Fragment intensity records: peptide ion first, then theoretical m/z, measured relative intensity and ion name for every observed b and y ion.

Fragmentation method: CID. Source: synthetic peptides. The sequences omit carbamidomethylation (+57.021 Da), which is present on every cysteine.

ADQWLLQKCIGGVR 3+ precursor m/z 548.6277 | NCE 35
(175.119, 8) y1,
(187.071, 14) b2,
(251.161, 14) y5^2,
(274.187, 11) y2,
(315.130, 36) b3,
(331.176, 87) y6^2,
(331.209, 87) y3,
(388.230, 999) y4,
(395.224, 121) y7^2,
(459.253, 75) y8^2,
(492.269, 61) b8^2,
(501.209, 581) b4,
(501.314, 581) y5,
(515.795, 224) y9^2,
(572.284, 177) b9^2,
(572.337, 177) y10^2,
(614.293, 174) b5,
(628.826, 158) b10^2,
(657.337, 45) b11^2,
(661.345, 107) y6,
(665.377, 292) y11^2,
(685.848, 14) b12^2,
(727.377, 68) b6,
(729.406, 186) y12^2,
(735.382, 26) b13^2,
(786.919, 28) y13^2,
(789.440, 4) y7,
(855.436, 62) b7,
(983.531, 16) b8,
(1030.583, 1) y9,
(1143.562, 35) b9,
(1143.667, 35) y10

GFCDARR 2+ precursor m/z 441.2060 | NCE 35
(175.119, 147) y1,
(205.097, 79) b2,
(259.146, 28) y4^2,
(339.161, 99) y5^2,
(354.150, 12) b6^2,
(365.128, 44) b3,
(402.257, 162) y3,
(412.695, 999) y6^2,
(480.155, 39) b4,
(517.284, 29) y4,
(551.192, 15) b5,
(677.315, 16) y5,
(707.293, 115) b6,
(824.383, 16) y6

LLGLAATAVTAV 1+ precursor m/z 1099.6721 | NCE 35
(397.281, 4) b4,
(468.318, 34) b5,
(539.355, 56) b6,
(561.324, 21) y6,
(632.361, 27) y7,
(640.403, 120) b7,
(703.398, 21) y8,
(711.440, 209) b8,
(810.508, 574) b9,
(816.483, 4) y9,
(873.504, 47) y10,
(911.556, 414) b10,
(982.593, 999) b11,
(986.588, 10) y11